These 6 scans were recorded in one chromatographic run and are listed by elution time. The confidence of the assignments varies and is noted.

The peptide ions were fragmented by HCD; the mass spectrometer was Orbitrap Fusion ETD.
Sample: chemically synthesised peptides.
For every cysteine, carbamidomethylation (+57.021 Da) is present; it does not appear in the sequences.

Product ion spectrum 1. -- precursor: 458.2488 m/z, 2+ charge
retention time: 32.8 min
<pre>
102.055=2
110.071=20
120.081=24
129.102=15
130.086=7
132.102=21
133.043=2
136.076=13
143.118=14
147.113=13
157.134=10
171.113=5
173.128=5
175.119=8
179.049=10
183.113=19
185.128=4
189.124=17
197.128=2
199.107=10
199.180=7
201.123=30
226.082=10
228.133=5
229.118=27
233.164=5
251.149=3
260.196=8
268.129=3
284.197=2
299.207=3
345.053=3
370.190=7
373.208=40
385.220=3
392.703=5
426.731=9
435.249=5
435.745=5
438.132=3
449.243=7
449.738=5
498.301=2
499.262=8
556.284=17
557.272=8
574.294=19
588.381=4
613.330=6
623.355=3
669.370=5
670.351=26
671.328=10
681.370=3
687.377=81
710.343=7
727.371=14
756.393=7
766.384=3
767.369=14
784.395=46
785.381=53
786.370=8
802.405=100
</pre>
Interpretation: LDLRDNGL (very strong)
Termini: one end was not made by the enzyme
Peak identities:
<pre>
102.055=2 <unknown>
110.071=20 <unknown>
120.081=24 <unknown>
129.102=15 <unknown>
130.086=7 <unknown>
132.102=21 <y1>
133.043=2 <unknown>
136.076=13 <unknown>
143.118=14 <unknown>
147.113=13 <unknown>
157.134=10 <unknown>
171.113=5 <y2-H2O>
173.128=5 <unknown>
175.119=8 <unknown>
179.049=10 <unknown>
183.113=19 <unknown>
185.128=4 <unknown>
189.124=17 <y2>
197.128=2 <unknown>
199.107=10 <unknown>
199.180=7 <unknown>
201.123=30 <a2>
226.082=10 <unknown>
228.133=5 <unknown>
229.118=27 <b2>
233.164=5 <unknown>
251.149=3 <unknown>
260.196=8 <unknown>
268.129=3 <unknown>
284.197=2 <unknown>
299.207=3 <unknown>
345.053=3 <unknown>
370.190=7 <unknown>
373.208=40 <unknown>
385.220=3 <DLR internal>
392.703=5 <b7²⁺>
426.731=9 <unknown>
435.249=5 <unknown>
435.745=5 <unknown>
438.132=3 <unknown>
449.243=7 <precursor-H2O²⁺>
449.738=5 <precursor-NH3²⁺>
498.301=2 <b4>
499.262=8 <LRDN internal>
556.284=17 <y5-H2O>
557.272=8 <y5-NH3>
574.294=19 <y5>
588.381=4 <unknown>
613.330=6 <b5>
623.355=3 <unknown>
669.370=5 <y6-H2O>
670.351=26 <y6-NH3>
671.328=10 <unknown>
681.370=3 <unknown>
687.377=81 <y6>
710.343=7 <b6-NH3>
727.371=14 <b6>
756.393=7 <a7>
766.384=3 <b7-H2O>
767.369=14 <b7-NH3>
784.395=46 <b7>
785.381=53 <y7-NH3>
786.370=8 <unknown>
802.405=100 <y7>
</pre>

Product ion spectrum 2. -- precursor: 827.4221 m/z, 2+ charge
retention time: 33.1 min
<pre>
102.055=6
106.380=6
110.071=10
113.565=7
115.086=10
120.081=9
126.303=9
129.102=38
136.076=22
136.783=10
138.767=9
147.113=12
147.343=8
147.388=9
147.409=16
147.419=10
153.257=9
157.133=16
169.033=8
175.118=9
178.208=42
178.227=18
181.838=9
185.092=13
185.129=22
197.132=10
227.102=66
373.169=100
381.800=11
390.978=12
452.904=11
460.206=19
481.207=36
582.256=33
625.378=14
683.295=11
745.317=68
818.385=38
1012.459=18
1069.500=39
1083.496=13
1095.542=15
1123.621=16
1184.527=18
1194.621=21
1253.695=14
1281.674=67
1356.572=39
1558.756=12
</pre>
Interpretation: GLGLQRQSPWASPEQ (moderate)
Peak identities:
<pre>
102.055=6 <E immonium>
106.380=6 <unknown>
110.071=10 <unknown>
113.565=7 <unknown>
115.086=10 <unknown>
120.081=9 <unknown>
126.303=9 <unknown>
129.102=38 <unknown>
136.076=22 <unknown>
136.783=10 <unknown>
138.767=9 <unknown>
147.113=12 <unknown>
147.343=8 <unknown>
147.388=9 <unknown>
147.409=16 <unknown>
147.419=10 <unknown>
153.257=9 <unknown>
157.133=16 <unknown>
169.033=8 <unknown>
175.118=9 <unknown>
178.208=42 <unknown>
178.227=18 <unknown>
181.838=9 <unknown>
185.092=13 <unknown>
185.129=22 <unknown>
197.132=10 <unknown>
227.102=66 <unknown>
373.169=100 <y3>
381.800=11 <unknown>
390.978=12 <unknown>
452.904=11 <unknown>
460.206=19 <y4>
481.207=36 <unknown>
582.256=33 <unknown>
625.378=14 <b6>
683.295=11 <unknown>
745.317=68 <unknown>
818.385=38 <unknown>
1012.459=18 <y9-NH3>
1069.500=39 <unknown>
1083.496=13 <unknown>
1095.542=15 <unknown>
1123.621=16 <b10>
1184.527=18 <unknown>
1194.621=21 <b11>
1253.695=14 <unknown>
1281.674=67 <b12>
1356.572=39 <unknown>
1558.756=12 <unknown>
</pre>

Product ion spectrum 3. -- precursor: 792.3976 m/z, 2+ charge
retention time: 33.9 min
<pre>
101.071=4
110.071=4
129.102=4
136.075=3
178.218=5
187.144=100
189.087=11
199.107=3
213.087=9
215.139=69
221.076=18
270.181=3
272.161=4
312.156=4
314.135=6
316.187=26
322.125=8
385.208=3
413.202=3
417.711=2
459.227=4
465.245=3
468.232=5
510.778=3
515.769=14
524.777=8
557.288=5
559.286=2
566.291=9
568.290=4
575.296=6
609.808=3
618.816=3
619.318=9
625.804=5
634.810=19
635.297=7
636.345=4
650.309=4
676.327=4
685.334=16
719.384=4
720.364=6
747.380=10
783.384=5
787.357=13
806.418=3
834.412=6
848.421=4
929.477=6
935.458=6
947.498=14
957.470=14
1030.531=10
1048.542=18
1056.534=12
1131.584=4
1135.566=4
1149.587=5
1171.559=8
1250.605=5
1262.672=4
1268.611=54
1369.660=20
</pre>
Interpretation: TITPDVGLHQSLTSD (very strong)
Termini: one end was not made by the enzyme
Peak identities:
<pre>
101.071=4 <Q immonium>
110.071=4 <H immonium>
129.102=4 <unknown>
136.075=3 <unknown>
178.218=5 <unknown>
187.144=100 <a2>
189.087=11 <TS internal>
199.107=3 <TP internal>
213.087=9 <PD internal>
215.139=69 <b2>
221.076=18 <y2>
270.181=3 <VGL internal>
272.161=4 <unknown>
312.156=4 <PDV internal>
314.135=6 <TPD internal>
316.187=26 <b3>
322.125=8 <y3>
385.208=3 <DVGL internal>
413.202=3 <TPDV internal>
417.711=2 <unknown>
459.227=4 <unknown>
465.245=3 <unknown>
468.232=5 <unknown>
510.778=3 <unknown>
515.769=14 <unknown>
524.777=8 <unknown>
557.288=5 <unknown>
559.286=2 <unknown>
566.291=9 <b11-H2O²⁺>
568.290=4 <unknown>
575.296=6 <b11²⁺>
609.808=3 <unknown>
618.816=3 <unknown>
619.318=9 <PDVGLH internal>
625.804=5 <y12-H2O²⁺>
634.810=19 <y12²⁺>
635.297=7 <unknown>
636.345=4 <unknown>
650.309=4 <unknown>
676.327=4 <y13-H2O²⁺>
685.334=16 <y13²⁺>
719.384=4 <unknown>
720.364=6 <unknown>
747.380=10 <unknown>
783.384=5 <unknown>
787.357=13 <y7>
806.418=3 <unknown>
834.412=6 <unknown>
848.421=4 <unknown>
929.477=6 <unknown>
935.458=6 <unknown>
947.498=14 <unknown>
957.470=14 <y9>
1030.531=10 <unknown>
1048.542=18 <unknown>
1056.534=12 <y10>
1131.584=4 <b11-H2O>
1135.566=4 <unknown>
1149.587=5 <b11>
1171.559=8 <y11>
1250.605=5 <y12-H2O>
1262.672=4 <b12>
1268.611=54 <y12>
1369.660=20 <y13>
</pre>

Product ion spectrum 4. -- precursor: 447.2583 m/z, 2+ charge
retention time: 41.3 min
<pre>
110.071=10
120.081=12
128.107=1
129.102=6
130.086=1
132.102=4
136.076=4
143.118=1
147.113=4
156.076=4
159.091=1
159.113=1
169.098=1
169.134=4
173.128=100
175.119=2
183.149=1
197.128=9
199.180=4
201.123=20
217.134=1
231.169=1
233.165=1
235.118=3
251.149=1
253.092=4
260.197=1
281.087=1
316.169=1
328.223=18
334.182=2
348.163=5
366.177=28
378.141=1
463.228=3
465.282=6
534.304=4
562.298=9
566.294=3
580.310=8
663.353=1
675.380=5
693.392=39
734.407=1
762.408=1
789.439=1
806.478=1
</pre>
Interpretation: SLLDHPVL (very strong)
Termini: one end was not made by the enzyme
Peak identities:
<pre>
110.071=10 <H immonium>
120.081=12 <unknown>
128.107=1 <unknown>
129.102=6 <unknown>
130.086=1 <unknown>
132.102=4 <y1>
136.076=4 <unknown>
143.118=1 <unknown>
147.113=4 <unknown>
156.076=4 <unknown>
159.091=1 <unknown>
159.113=1 <unknown>
169.098=1 <unknown>
169.134=4 <PV-CO internal>
173.128=100 <a2>
175.119=2 <unknown>
183.149=1 <unknown>
197.128=9 <PV internal>
199.180=4 <unknown>
201.123=20 <b2>
217.134=1 <unknown>
231.169=1 <y2>
233.165=1 <unknown>
235.118=3 <HP internal>
251.149=1 <unknown>
253.092=4 <DH internal>
260.197=1 <unknown>
281.087=1 <unknown>
316.169=1 <unknown>
328.223=18 <y3>
334.182=2 <HPV internal>
348.163=5 <unknown>
366.177=28 <LDH internal>
378.141=1 <unknown>
463.228=3 <LDHP internal>
465.282=6 <y4>
534.304=4 <unknown>
562.298=9 <y5-H2O>
566.294=3 <b5>
580.310=8 <y5>
663.353=1 <b6>
675.380=5 <y6-H2O>
693.392=39 <y6>
734.407=1 <unknown>
762.408=1 <b7>
789.439=1 <unknown>
806.478=1 <y7>
</pre>

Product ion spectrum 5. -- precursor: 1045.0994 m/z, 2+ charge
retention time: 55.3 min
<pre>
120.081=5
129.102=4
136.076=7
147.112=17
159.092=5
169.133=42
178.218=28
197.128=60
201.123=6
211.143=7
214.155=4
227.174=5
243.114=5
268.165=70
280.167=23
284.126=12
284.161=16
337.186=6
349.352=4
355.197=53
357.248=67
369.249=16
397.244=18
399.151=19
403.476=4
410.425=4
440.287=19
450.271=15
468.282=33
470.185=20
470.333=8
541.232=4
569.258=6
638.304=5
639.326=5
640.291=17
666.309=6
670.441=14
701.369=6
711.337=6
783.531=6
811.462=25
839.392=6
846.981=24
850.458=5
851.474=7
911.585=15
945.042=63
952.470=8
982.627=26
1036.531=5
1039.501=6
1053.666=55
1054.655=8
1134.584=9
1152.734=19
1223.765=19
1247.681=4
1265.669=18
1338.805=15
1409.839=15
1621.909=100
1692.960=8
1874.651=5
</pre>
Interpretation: SPVAPDADAVAAQILSLLPLK (strong)
Termini: one end was not made by the enzyme
Peak identities:
<pre>
120.081=5 <unknown>
129.102=4 <y1-H2O>
136.076=7 <unknown>
147.112=17 <y1>
159.092=5 <unknown>
169.133=42 <unknown>
178.218=28 <unknown>
197.128=60 <unknown>
201.123=6 <unknown>
211.143=7 <unknown>
214.155=4 <unknown>
227.174=5 <unknown>
243.114=5 <unknown>
268.165=70 <unknown>
280.167=23 <unknown>
284.126=12 <unknown>
284.161=16 <b3>
337.186=6 <b4-H2O>
349.352=4 <unknown>
355.197=53 <b4>
357.248=67 <y3>
369.249=16 <unknown>
397.244=18 <unknown>
399.151=19 <unknown>
403.476=4 <unknown>
410.425=4 <unknown>
440.287=19 <unknown>
450.271=15 <unknown>
468.282=33 <unknown>
470.185=20 <unknown>
470.333=8 <y4>
541.232=4 <unknown>
569.258=6 <unknown>
638.304=5 <b7>
639.326=5 <unknown>
640.291=17 <unknown>
666.309=6 <unknown>
670.441=14 <y6>
701.369=6 <unknown>
711.337=6 <unknown>
783.531=6 <y7>
811.462=25 <unknown>
839.392=6 <unknown>
846.981=24 <unknown>
850.458=5 <unknown>
851.474=7 <unknown>
911.585=15 <unknown>
945.042=63 <unknown>
952.470=8 <unknown>
982.627=26 <unknown>
1036.531=5 <unknown>
1039.501=6 <unknown>
1053.666=55 <unknown>
1054.655=8 <unknown>
1134.584=9 <unknown>
1152.734=19 <unknown>
1223.765=19 <unknown>
1247.681=4 <unknown>
1265.669=18 <unknown>
1338.805=15 <unknown>
1409.839=15 <unknown>
1621.909=100 <unknown>
1692.960=8 <unknown>
1874.651=5 <unknown>
</pre>

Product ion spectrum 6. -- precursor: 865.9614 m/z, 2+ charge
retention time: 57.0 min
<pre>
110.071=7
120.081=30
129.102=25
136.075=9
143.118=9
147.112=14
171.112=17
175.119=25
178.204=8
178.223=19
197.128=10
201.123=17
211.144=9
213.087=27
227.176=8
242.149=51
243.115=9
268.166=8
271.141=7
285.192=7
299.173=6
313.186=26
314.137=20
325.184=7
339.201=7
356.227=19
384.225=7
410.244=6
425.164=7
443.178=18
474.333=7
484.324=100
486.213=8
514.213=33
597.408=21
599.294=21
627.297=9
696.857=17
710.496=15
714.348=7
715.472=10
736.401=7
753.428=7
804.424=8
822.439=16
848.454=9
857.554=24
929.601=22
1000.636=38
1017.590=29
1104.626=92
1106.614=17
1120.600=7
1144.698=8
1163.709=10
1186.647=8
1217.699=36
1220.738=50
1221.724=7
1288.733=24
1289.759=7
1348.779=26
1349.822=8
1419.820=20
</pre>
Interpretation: PDTEALSCFLIPVLR (very strong)
Termini: one end was not made by the enzyme
Peak identities:
<pre>
110.071=7 <unknown>
120.081=30 <F immonium>
129.102=25 <unknown>
136.075=9 <unknown>
143.118=9 <unknown>
147.112=14 <unknown>
171.112=17 <unknown>
175.119=25 <y1>
178.204=8 <unknown>
178.223=19 <unknown>
197.128=10 <PV internal>
201.123=17 <LS internal>
211.144=9 <IP internal>
213.087=27 <b2>
227.176=8 <LI internal>
242.149=51 <unknown>
243.115=9 <unknown>
268.166=8 <unknown>
271.141=7 <unknown>
285.192=7 <unknown>
299.173=6 <unknown>
313.186=26 <unknown>
314.137=20 <b3>
325.184=7 <unknown>
339.201=7 <unknown>
356.227=19 <unknown>
384.225=7 <unknown>
410.244=6 <unknown>
425.164=7 <b4-H2O>
443.178=18 <b4>
474.333=7 <unknown>
484.324=100 <y4>
486.213=8 <a5>
514.213=33 <b5>
597.408=21 <y5>
599.294=21 <a6>
627.297=9 <b6>
696.857=17 <unknown>
710.496=15 <y6>
714.348=7 <unknown>
715.472=10 <unknown>
736.401=7 <unknown>
753.428=7 <unknown>
804.424=8 <unknown>
822.439=16 <unknown>
848.454=9 <unknown>
857.554=24 <y7>
929.601=22 <unknown>
1000.636=38 <unknown>
1017.590=29 <y8>
1104.626=92 <y9>
1106.614=17 <unknown>
1120.600=7 <unknown>
1144.698=8 <unknown>
1163.709=10 <unknown>
1186.647=8 <unknown>
1217.699=36 <y10>
1220.738=50 <unknown>
1221.724=7 <unknown>
1288.733=24 <y11>
1289.759=7 <unknown>
1348.779=26 <unknown>
1349.822=8 <unknown>
1419.820=20 <unknown>
</pre>